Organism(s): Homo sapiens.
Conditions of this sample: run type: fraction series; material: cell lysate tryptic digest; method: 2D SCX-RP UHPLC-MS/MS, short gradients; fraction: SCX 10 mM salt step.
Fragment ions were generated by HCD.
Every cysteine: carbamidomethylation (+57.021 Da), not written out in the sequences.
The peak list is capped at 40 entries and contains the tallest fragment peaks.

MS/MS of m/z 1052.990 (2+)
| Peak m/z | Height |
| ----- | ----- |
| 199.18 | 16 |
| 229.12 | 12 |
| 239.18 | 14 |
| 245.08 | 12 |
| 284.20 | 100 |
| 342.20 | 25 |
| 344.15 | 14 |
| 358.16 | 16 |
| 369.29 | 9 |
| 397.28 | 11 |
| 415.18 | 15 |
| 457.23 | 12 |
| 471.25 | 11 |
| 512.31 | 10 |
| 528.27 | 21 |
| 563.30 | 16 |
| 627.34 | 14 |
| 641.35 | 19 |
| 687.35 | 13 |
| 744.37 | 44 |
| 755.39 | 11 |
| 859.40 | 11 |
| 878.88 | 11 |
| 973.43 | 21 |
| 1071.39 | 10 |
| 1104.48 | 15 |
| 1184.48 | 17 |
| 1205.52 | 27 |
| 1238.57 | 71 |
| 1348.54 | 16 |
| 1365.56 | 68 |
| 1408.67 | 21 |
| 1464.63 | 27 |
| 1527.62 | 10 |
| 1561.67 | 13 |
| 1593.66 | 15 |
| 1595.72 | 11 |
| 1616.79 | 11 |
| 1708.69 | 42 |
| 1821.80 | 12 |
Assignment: AVLIDEVCTMNDGPHSALY, near certain
Modifications: only the fixed ones | Elemental formula: C90H141N23O31S2 | Bond coverage: 11 of 18 | Protein match: Pumilio homolog 1 (PUM1, Q14671) | Protein positions: 1095-1113 | Species: Homo sapiens
Fragment annotation:
y6 687.35
y7 744.37
y8 859.40
y9 973.43
y10 1104.48
y11 1205.52
y12 1365.56
y13 1464.63
y14 1593.66
y15 1708.69
y16 1821.80
b3 284.20
b4 397.28
b5 512.31
b6 641.35
y12-NH3 1348.54
a4 369.29
int(ID) 229.12
int(DE) 245.08
int(LID) 342.20
int(DEV) 344.15
int(IDE) 358.16
int(IDEV) 457.23
int(LIDE) 471.25